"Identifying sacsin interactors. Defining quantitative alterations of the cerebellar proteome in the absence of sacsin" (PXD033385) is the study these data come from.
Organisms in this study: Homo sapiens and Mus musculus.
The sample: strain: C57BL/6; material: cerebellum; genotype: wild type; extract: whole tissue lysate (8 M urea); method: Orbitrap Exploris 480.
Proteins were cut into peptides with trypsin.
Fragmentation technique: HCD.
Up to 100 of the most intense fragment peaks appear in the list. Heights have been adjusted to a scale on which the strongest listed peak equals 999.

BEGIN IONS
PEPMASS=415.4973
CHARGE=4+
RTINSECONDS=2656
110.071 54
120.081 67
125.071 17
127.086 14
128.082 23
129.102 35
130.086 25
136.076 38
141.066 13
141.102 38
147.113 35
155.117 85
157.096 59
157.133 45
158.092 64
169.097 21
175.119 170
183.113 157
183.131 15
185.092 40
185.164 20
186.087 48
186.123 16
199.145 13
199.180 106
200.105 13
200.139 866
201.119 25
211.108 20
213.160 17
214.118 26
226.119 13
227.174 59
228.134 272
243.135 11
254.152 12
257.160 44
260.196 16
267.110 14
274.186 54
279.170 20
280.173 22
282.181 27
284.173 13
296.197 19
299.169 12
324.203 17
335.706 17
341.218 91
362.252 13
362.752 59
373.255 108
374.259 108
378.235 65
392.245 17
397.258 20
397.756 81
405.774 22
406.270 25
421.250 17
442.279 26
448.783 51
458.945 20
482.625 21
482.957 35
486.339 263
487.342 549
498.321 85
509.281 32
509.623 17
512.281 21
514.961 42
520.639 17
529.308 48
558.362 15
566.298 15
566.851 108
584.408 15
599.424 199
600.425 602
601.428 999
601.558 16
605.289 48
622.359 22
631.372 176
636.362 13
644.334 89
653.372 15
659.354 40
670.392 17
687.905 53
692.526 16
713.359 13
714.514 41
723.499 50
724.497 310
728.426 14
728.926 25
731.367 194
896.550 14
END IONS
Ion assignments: y10(2+) 631.372, y1 175.119, y9(2+) 566.851, y8(2+) 498.321, y9(3+) 378.235, y1-17 158.092, imm. H 110.071, y7(2+) 448.783, a3 257.160, y12(3+) M+1 482.957, b2 214.118, y12(3+) 482.625, y11(3+) 458.945, y6(2+) 392.245, y10(3+) 421.250, y5 670.392, y13(3+) 520.639, y5(2+) 335.706, a2 186.123, y5-17 653.372
Candidate: VNAIEHVIIPRIER, 90%
Precursor error: -1.6 ppm | Intensity explained: 13% | Bond coverage: 10 of 13 | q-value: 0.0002